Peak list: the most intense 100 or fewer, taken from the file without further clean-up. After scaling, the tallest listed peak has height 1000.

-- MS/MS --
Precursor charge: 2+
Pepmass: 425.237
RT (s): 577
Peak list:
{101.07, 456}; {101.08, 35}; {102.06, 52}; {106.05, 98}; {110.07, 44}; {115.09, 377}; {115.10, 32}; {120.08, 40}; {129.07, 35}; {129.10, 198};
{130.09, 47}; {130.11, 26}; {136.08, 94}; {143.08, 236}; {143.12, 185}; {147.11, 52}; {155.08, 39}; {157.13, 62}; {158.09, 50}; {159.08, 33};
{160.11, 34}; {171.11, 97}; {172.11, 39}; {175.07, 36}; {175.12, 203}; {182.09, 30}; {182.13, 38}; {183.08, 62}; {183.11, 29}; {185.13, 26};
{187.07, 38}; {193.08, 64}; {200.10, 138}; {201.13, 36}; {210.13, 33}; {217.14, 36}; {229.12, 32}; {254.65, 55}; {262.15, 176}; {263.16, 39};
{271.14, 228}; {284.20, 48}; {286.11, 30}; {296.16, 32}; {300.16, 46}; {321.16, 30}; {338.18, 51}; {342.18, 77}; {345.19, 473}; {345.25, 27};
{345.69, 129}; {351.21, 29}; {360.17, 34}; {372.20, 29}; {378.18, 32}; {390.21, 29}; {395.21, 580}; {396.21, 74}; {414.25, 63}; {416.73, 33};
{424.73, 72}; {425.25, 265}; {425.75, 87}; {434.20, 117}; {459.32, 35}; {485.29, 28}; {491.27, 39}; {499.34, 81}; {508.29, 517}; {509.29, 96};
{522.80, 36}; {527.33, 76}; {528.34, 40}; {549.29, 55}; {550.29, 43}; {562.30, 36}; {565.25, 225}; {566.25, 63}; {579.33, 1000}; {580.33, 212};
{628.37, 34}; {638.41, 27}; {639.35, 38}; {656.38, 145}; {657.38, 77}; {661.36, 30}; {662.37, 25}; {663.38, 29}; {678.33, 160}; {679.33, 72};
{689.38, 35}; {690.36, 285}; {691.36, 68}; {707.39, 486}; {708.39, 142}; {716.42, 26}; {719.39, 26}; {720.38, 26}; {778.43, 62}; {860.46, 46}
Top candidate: AAQALGYR (99%)
Chemical formula: C37H60N12O11; Intensity explained: 55%; Backbone bonds with an ion: 7 of 7; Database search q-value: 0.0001; Source protein: Glycoside hydrolase/deacetylase, beta/alpha-barrel (DEACI_0966, A0A8S0X0E3); Protein positions: 157-164; Species: Acididesulfobacillus acetoxydans
Ions assigned: {"175.12": "y1", "338.18": "y2", "395.21": "y3", "508.29": "y4", "254.65": "y4²⁺", "579.33": "y5", "707.39": "y6", "778.43": "y7", "143.08": "b2", "271.14": "b3", "342.18": "b4", "158.09": "y1-NH3", "321.16": "y2-NH3", "378.18": "y3-NH3", "491.27": "y4-NH3", "690.36": "y6-NH3", "115.09": "a2", "157.13": "AL-CO internal", "172.11": "AQ-CO internal", "185.13": "AL internal", "200.10": "AQ internal", "101.07": "Q immonium", "136.08": "Y immonium", "396.21": "y3 iso1", "509.29": "y4 iso1", "580.33": "y5 iso1", "691.36": "y6-NH3 iso1", "708.39": "y6 iso1"}
Looks chimeric with: AVIMGDSR, charge 2, m/z 424.72; its peaks: b2 171.11, y2 262.15, b3 284.20, y4 434.20, y5 565.25, y6 678.33

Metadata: Taxon: Acididesulfobacillus acetoxydans. Sample details: strain: DSM 29876; material: cells; medium: anoxic basal medium with glycerol and yeast extract; time: mid-exponential phase; treatment: nitrate as electron acceptor (20 mM nitrate). The protein sample was treated with trypsin for digestion. Acquisition details: instrument Orbitrap Exploris 480, fragmentation HCD.